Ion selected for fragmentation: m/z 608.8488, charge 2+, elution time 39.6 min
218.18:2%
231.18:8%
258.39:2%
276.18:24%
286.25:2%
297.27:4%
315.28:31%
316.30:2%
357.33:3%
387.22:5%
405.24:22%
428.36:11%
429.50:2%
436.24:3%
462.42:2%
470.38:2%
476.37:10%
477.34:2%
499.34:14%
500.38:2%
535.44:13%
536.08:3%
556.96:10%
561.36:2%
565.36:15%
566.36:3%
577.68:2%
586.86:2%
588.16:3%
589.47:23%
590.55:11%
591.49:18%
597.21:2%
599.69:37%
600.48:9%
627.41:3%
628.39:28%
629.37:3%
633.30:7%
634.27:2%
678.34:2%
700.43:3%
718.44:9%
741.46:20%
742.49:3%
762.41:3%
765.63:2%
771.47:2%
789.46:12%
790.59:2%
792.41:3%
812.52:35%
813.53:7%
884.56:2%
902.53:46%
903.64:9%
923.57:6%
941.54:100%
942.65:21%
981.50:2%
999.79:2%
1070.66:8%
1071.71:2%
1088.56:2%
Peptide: FKEAIEALPAK - 0.99
Modifications: none | Error: -2.7 ppm | Backbone bonds with an ion: 10 of 10 | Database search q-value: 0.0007 | From protein: Dabb family protein (BatF92_14550, A0A0P0FRP1) | Protein's organism: Bacteroides thetaiotaomicron | Stretches of unproven order: none
Fragment annotation: {"941.54": "y9", "902.53": "b8", "599.69": "p-18^2", "812.52": "y8", "315.28": "y3", "628.39": "y6", "276.18": "b2", "589.47": "b5", "405.24": "b3", "942.65": "y9 isotope", "741.46": "y7", "499.34": "y5", "535.44": "y10^2", "789.46": "b7", "428.36": "y4", "590.55": "b5 isotope", "476.37": "b4", "718.44": "b6", "903.64": "b8 isotope", "1070.66": "b10", "813.53": "y8 isotope", "923.57": "y9-18", "387.22": "b3-18", "297.27": "y3-18", "700.43": "b6-18", "742.49": "y7 isotope", "629.37": "y6 isotope", "771.47": "b7-18", "981.50": "b9-18", "884.56": "b8-18", "477.34": "b4 isotope", "1071.71": "b10 isotope", "500.38": "y5 isotope", "790.59": "b7 isotope", "561.36": "a5", "429.50": "y4 isotope", "218.18": "y2"}

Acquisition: Taxon: Bacteroides thetaiotaomicron. Recorded for this sample: strain: 3731. Digest: trypsin. Data were collected with CID fragmentation on LTQ Orbitrap Classic. Low-resolution MS/MS; allow 0.5 m/z on fragment masses.